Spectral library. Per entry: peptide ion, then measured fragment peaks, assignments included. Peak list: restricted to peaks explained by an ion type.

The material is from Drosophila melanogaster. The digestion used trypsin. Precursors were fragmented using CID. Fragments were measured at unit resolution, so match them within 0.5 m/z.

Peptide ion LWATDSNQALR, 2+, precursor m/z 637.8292
629.09, 100 p-18(2+)
975.58, 63 y9
904.54, 39 y8
976.53, 24 y9 M+1
300.05, 22 b2
601.58, 22 y5
803.49, 21 y7
905.46, 19 y8 M+1
371.17, 12 b3
587.39, 10 b5
472.22, 10 b4
488.26, 9 y9(2+)
957.49, 6 y9-18
P(correct): 99%